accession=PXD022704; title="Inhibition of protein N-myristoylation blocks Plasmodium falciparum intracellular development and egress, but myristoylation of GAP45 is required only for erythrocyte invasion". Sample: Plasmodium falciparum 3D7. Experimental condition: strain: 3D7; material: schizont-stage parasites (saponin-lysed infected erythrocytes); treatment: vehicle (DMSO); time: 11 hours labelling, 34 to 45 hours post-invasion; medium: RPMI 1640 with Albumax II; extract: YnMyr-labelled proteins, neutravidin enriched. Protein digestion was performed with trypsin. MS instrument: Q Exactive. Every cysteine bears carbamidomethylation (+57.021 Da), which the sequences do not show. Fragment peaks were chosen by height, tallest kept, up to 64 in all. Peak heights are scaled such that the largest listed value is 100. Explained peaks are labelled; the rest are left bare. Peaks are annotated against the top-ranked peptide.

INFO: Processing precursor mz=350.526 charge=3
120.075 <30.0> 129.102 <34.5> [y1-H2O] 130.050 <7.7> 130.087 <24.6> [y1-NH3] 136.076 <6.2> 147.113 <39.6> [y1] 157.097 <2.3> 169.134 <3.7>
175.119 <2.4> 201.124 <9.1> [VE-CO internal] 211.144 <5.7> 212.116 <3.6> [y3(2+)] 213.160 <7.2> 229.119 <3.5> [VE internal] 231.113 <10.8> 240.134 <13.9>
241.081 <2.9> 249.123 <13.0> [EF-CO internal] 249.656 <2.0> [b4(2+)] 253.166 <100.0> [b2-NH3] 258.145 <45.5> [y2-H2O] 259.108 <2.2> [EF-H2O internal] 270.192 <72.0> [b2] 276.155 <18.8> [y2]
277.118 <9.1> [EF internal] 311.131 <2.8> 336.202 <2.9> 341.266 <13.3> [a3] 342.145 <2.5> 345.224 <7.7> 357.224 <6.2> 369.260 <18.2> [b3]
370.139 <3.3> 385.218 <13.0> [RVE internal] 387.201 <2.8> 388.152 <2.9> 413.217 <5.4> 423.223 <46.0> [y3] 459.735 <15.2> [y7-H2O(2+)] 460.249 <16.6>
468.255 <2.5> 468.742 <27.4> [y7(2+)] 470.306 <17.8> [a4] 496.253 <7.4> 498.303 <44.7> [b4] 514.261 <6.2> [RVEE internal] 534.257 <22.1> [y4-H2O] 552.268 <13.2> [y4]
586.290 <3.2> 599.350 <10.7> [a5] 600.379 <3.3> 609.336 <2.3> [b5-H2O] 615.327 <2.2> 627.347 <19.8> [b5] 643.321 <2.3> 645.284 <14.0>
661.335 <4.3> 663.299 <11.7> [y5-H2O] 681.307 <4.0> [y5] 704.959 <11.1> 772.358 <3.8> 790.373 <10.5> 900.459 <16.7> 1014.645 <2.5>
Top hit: LRVEEFEK [near certain, 99%]
PTMs: none
Share of listed intensity explained: 74%
Bonds covered: 7 of 7
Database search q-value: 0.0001
Organism: Plasmodium falciparum
Neutral mass: 1048.556 Da
Order not shown by the fragments: none